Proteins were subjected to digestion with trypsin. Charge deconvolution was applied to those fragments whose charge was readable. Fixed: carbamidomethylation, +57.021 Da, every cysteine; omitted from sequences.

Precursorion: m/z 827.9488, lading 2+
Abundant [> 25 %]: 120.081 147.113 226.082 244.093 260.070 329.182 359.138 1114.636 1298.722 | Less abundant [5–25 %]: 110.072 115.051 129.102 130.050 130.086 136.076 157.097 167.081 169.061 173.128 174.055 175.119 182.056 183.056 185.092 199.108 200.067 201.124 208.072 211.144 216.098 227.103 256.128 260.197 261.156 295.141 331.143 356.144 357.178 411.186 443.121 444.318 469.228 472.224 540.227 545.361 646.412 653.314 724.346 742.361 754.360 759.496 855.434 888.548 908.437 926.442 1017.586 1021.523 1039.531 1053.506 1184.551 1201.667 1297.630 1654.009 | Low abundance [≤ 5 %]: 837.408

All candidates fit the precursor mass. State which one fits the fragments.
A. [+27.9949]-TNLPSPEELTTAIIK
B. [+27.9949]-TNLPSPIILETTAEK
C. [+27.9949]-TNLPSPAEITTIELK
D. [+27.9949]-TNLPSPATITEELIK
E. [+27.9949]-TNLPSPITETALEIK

Choose A, [+27.9949]-TNLPSPEELTTAIIK. Counting the matched b and y ions gives 14 for A, 8 for B, 9 for C, 9 for D and 9 for E.

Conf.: 90%
Explained peaks:
- 244.093: b2
- 1114.636: y10
- 1298.722: y12
- 226.082: b2-H2O
- 329.182: a3
- 147.113: y1
- 129.102: y1-H2O
- 260.197: y2
- 185.092: int PS
- 357.178: b3
- 888.548: y8
- 216.098: a2
- 227.103: int PE
- 653.314: int PSPEEL
- 356.144: int PEE
- 646.412: y6
- 157.097: int PS-CO
- 130.086: y1-NH3
- 759.496: y7
- 469.228: int PEEL
- 1201.667: y11
- 540.227: int PSPEE
- 1017.586: y9
- 199.108: int PE-CO
- 130.050: b1
- 411.186: int PSPE
- 167.081: int PS-H2O
- 444.318: y4
- 545.361: y5
- 211.144: int LP